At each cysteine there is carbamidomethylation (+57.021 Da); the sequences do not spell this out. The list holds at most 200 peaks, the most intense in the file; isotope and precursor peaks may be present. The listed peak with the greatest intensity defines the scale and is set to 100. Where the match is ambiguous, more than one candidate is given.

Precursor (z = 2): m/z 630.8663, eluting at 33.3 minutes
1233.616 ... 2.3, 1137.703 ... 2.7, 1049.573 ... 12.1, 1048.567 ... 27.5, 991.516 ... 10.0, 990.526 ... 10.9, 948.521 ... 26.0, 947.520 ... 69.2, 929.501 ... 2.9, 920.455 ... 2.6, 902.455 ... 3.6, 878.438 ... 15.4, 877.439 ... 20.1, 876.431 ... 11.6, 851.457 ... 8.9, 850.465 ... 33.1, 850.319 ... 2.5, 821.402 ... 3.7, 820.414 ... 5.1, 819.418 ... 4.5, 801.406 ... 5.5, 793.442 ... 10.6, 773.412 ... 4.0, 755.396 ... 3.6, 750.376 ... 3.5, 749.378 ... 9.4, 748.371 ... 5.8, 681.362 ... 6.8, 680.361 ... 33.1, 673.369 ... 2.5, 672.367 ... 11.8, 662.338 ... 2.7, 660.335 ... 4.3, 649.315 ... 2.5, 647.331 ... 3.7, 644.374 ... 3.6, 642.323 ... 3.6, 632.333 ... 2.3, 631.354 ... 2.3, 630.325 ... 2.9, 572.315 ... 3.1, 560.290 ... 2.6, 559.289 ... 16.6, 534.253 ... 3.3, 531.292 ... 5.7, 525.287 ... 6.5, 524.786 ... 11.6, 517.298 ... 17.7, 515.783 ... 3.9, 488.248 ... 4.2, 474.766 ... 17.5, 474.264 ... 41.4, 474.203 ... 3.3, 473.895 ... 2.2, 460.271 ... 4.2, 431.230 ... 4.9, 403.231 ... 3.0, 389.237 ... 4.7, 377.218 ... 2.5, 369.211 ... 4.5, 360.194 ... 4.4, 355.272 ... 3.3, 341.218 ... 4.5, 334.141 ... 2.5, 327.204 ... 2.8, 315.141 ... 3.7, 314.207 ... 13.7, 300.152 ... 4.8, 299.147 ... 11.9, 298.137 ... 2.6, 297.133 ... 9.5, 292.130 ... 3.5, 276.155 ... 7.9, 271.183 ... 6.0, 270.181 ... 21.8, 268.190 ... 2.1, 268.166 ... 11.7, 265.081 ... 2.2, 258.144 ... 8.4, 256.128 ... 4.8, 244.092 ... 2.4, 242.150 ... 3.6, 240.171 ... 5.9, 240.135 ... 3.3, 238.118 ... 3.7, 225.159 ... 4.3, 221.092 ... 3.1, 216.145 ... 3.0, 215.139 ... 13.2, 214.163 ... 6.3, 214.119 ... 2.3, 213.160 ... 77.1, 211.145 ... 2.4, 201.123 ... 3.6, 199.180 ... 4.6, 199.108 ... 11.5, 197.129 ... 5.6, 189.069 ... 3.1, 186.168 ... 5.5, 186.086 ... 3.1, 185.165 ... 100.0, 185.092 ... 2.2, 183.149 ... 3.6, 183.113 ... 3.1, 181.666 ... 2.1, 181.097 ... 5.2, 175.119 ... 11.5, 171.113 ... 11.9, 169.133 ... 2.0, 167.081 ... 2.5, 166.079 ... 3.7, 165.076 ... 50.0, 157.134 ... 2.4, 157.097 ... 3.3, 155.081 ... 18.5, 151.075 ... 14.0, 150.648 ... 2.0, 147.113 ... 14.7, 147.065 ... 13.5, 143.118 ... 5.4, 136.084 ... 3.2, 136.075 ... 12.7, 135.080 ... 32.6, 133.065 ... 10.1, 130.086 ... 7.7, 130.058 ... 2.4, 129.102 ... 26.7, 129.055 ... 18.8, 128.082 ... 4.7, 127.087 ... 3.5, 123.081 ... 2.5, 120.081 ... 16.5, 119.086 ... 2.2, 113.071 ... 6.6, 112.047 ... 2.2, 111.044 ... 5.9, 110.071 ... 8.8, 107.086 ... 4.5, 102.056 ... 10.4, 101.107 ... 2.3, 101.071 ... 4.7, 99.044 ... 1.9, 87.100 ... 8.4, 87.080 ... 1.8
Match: VITPGIYGAIEK
Reliability: 0.99
Not ruled out: none
Modifications: none
Calculated mass: 1259.7125 Da
Precursor mass error: +4.4 ppm
Share of listed intensity explained: 57%
Cleavages seen: 9 of 11
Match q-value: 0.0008
Residues whose order the peaks leave open: V1-I2, G8-A9
Fragment assignments: a2 (185.165), b2 (213.160), y9 (947.520), y9²⁺ (474.264), y8 (850.465), y6 (680.361), y10 (1048.567), y1-H2O (129.102), y9 M+1 (948.521), int. PG (155.081), y5 (517.298), y9²⁺ M+1 (474.766), int. PGIYGA (559.289), y1 (147.113), b3 (314.207), int. IT (215.139), immonium Y (136.075), y10 M+1 (1049.573), int. GI (171.113), int. PGI (268.166), y10²⁺ (524.786), int. TP (199.108), y7 (793.442), immonium E (102.056), y2-H2O (258.144), y2 (276.155), y1-NH3 (130.086), y6 M+1 (681.362), y10²⁺ M+1 (525.287), b2 M+1 (214.163), int. IT-H2O (197.129), a2 M+1 (186.168), int. GI-CO (143.118), int. TP-H2O (181.097), int. PGIY (431.230), int. TPG (256.128), y3 (389.237), int. ITPG (369.211), int. PGIYG (488.248), y10-H2O²⁺ (515.783), int. TPG-H2O (238.118), int. GAI (242.150), int. YGA (292.130), int. PG-CO (127.087), int. YG (221.092), y9-H2O (929.501), int. PGIYGA M+1 (560.290), immonium K (101.107)

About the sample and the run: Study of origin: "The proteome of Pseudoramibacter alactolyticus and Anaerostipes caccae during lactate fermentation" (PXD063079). Species in the dataset: Anaerostipes caccae and Pseudoramibacter alactolyticus. Conditions of this sample: material: cells; time: mid-exponential phase. Proteins were subjected to digestion with trypsin. Peptides were fragmented with HCD and the spectra were recorded on Q Exactive.